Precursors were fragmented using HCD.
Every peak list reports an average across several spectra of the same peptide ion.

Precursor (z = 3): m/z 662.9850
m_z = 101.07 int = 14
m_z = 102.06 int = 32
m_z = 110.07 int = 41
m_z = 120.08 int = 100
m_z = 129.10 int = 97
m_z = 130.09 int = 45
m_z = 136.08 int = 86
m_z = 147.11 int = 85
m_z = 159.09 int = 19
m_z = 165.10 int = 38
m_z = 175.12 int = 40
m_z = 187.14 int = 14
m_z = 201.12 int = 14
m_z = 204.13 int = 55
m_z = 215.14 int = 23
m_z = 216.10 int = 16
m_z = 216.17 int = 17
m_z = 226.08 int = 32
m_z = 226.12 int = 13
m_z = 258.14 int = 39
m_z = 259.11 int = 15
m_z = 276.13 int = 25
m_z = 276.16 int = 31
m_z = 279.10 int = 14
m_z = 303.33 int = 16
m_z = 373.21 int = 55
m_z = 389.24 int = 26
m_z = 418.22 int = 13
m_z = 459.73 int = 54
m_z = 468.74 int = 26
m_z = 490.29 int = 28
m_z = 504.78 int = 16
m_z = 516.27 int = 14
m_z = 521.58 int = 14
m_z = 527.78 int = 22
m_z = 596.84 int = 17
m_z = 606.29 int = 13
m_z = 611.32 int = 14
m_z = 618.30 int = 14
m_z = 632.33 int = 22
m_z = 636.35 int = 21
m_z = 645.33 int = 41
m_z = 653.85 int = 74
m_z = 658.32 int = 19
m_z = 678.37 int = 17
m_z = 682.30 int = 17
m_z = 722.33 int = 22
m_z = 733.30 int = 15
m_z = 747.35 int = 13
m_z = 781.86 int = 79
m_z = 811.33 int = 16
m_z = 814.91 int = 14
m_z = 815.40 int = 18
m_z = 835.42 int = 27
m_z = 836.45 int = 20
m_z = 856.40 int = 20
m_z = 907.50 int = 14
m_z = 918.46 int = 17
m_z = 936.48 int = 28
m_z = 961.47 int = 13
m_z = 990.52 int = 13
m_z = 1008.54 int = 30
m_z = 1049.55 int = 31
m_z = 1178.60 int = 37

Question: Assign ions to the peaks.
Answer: 147.11 y1 +K; 276.16 y2 +E; 373.21 y3 +P; 907.50 y8; 1008.54 y9 +T; 504.78 y9^2; 596.84 y11^2 +AI; 678.37 y12^2 +Y; 814.91 y15^2 +DGT; 856.40 b16^2; 129.10 y1-H2O; 130.09 y1-NH3; 258.14 y2-H2O; 226.08 b2-H2O; 102.06 a1; 216.10 a2; 101.07 imm(Q); 110.07 imm(H); 136.08 imm(Y); 815.40 y15^2 isotope

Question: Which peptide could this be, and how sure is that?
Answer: ENDDGTYAITAVQHVPEK (very high)

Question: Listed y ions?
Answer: y1, y2, y3, y8, y9, y11, y12 and y15.